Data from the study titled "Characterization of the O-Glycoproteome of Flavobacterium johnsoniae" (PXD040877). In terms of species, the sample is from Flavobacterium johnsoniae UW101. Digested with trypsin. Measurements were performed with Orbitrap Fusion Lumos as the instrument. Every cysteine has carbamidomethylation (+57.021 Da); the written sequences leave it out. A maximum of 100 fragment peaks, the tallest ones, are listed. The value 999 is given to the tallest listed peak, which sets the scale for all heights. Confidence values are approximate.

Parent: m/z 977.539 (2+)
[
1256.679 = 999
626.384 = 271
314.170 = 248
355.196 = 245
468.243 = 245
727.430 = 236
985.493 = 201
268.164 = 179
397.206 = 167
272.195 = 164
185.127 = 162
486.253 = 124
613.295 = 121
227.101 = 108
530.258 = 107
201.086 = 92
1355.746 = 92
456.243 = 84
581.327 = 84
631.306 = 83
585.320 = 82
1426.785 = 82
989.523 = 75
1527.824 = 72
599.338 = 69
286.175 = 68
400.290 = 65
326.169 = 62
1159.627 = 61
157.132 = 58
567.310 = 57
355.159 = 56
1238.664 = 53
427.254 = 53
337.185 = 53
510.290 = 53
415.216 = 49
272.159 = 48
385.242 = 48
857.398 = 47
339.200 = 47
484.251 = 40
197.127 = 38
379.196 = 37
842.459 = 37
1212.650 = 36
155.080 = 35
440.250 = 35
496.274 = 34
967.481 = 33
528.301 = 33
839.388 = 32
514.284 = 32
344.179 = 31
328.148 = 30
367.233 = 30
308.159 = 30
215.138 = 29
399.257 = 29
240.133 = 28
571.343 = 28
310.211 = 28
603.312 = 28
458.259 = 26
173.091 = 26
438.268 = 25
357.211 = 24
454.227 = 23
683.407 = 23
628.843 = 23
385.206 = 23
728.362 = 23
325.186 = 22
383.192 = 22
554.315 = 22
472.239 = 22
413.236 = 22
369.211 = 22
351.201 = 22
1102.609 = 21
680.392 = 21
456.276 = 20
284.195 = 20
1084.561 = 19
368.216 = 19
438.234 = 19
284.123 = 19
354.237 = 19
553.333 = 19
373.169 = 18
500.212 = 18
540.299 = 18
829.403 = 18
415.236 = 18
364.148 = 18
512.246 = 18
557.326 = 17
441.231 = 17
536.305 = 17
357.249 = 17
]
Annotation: y2 +PK[Dimethyl] = 272.195 | y3 +K = 400.290 | y5 +PE = 626.384 | y6 +T = 727.430 | y7 +D = 842.459 | y8 +F = 989.523 | y9 +I = 1102.609 | y10 +G = 1159.627 | y11 +P = 1256.679 | y11^2 = 628.843 | y12 +V = 1355.746 | y13 +A = 1426.785 | y14 +T = 1527.824 | b2 +IA = 185.127 | b3 +E = 314.170 | b4 +L = 427.254 | b5 +T = 528.301 | b6 +A = 599.338 | y11-H2O = 1238.664 | b5-H2O = 510.290 | b6-H2O = 581.327 | b7-H2O = 680.392 | a2 = 157.132 | a3 = 286.175 | a4 = 399.257 | a6 = 571.343 | internal PG = 155.080 | internal TA = 173.091 | internal VP = 197.127 | internal AE = 201.086 | internal LT = 215.138 | internal PE = 227.101 | internal AVP = 268.164 | internal TAV = 272.159 | internal AVPG = 325.186 | internal ELT-H2O = 326.169 | internal TPE = 328.148 | internal PEK-H2O = 337.185 | internal ELT = 344.179 | internal PEK = 355.196 | internal FDT = 364.148 | internal VPGI = 367.233 | internal TAVP = 369.211 | internal LTAV = 385.242 | internal AELT = 415.216 | internal TPEK = 456.243 | internal PGIFD = 530.258 | internal PGIFDT = 631.306
Proposed peptides:
1. IAELTAVPGIFDTPEKPK[Dimethyl], 0.85
PTMs: dimethylation on K18; Monoisotopic mass: 1953.0823 Da; Share of listed intensity explained: 68%; Backbone bonds with an ion: 14 of 17; Source protein: Peptidase T (pepT, A5FHU2); Residues: 405-422; Taxon: Flavobacterium johnsoniae; Measured neutral mass: 1953.063 Da